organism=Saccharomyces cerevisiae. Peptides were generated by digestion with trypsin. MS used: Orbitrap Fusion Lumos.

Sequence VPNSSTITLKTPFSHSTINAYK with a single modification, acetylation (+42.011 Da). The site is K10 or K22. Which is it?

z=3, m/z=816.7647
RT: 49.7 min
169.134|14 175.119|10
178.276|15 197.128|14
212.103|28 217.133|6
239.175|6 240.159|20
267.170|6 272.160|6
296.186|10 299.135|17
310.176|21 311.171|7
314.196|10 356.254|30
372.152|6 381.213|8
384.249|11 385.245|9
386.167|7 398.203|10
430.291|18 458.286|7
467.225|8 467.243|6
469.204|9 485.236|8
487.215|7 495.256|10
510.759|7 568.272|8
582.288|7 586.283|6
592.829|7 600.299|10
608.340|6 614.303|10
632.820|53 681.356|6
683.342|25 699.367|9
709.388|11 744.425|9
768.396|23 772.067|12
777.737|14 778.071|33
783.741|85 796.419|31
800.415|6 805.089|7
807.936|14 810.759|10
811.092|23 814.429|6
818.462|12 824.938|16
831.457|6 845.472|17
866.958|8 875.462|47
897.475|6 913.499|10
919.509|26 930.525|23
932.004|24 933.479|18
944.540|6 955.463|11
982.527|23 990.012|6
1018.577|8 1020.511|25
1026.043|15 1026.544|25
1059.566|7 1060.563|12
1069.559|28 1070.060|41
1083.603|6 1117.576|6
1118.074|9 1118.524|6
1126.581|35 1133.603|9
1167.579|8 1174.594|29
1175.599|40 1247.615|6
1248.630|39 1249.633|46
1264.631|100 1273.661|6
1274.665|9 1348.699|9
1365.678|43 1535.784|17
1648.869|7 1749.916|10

Answer: K10 (VPNSSTITLK(+42.01)TPFSHSTINAYK). Evidence: y11++ at 632.820, y11 at 1264.631 and y12 at 1365.678. Fits K10. Does not fit K22.

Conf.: 90%
Fragment matches: [(1264.631, "y11"), (783.741, "y21+++"), (632.820, "y11++"), (875.462, "y15++"), (1365.678, "y12"), (1070.060, "b20++"), (1126.581, "y20++"), (796.419, "y7"), (212.103, "int PN"), (1069.559, "y19++"), (1020.511, "y9"), (683.342, "y12++"), (1026.544, "y18++ M+1"), (932.004, "y16++"), (982.527, "y17++"), (768.396, "y13++"), (811.092, "precursor-NH3+++"), (310.176, "y2"), (933.479, "y8"), (299.135, "int PNS"), (1535.784, "y13"), (824.938, "y14++"), (1026.043, "y18++"), (197.128, "b2"), (169.134, "a2"), (1060.563, "y19-H2O++"), (709.388, "y6"), (810.759, "precursor-H2O+++"), (913.499, "b9"), (495.256, "y4"), (1749.916, "y15"), (398.203, "b4"), (600.299, "int PNSSTI"), (385.245, "int TLK(+42.01)"), (699.367, "b7"), (1118.074, "y20-NH3++"), (1167.579, "y10"), (568.272, "b6-H2O"), (485.236, "b5"), (467.225, "b5-H2O"), (381.213, "y3"), (487.215, "int PNSST"), (1648.869, "y14"), (311.171, "b3"), (592.829, "b11++"), (386.167, "int PNSS"), (510.759, "y9++"), (1247.615, "y11-NH3"), (586.283, "b6"), (467.243, "y8++"), (681.356, "b7-H2O"), (800.415, "b8"), (608.340, "y5"), (1117.576, "y20-H2O++"), (1083.603, "b10"), (272.160, "int K(+42.01)T")]